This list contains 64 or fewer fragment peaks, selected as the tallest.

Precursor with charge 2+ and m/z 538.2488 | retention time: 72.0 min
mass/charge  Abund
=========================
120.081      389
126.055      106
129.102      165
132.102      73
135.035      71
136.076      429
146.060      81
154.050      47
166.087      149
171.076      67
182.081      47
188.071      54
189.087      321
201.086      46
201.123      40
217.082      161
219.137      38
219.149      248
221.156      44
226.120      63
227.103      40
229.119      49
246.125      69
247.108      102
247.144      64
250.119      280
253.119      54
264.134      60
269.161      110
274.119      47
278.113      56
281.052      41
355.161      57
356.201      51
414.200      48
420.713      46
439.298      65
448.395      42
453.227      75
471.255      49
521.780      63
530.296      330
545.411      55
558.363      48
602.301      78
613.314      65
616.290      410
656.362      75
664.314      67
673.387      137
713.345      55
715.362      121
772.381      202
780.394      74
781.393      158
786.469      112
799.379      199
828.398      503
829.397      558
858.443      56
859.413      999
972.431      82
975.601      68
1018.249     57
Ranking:
* SESGVYMRF [confident]
PTMs: none | Molecular formula: C47H70N12O15S | Monoisotopic mass: 1074.4804 Da | Intensity explained: 38% | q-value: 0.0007 | Protein match: 5'-AMP-activated protein kinase subunit gamma-2 (PRKAG2, Q9UGJ0) | Protein positions: 256-264 | Taxon: Homo sapiens | Observed mass: 1074.483 Da | Stretches of unproven order: S1-E2, M7-R8
Peaks accounted for: 166.087 [y1+], 453.227 [y3+], 616.290 [y4+], 715.362 [y5+], 772.381 [y6+], 859.413 [y7+], 217.082 [b2+], 189.087 [a2+], 120.081 [imm. F], 136.076 [imm. Y]

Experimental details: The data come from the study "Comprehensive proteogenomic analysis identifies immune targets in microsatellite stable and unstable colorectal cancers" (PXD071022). This sample is of Homo sapiens origin. Conditions of this sample: material: primary tumor tissue (sigmoid colon); clinical group: colon adenocarcinoma; extract: HLA class I peptides (W6/32 immunoprecipitation). Digestion: none; peptides measured without protease treatment. Instrument used: Orbitrap Ascend.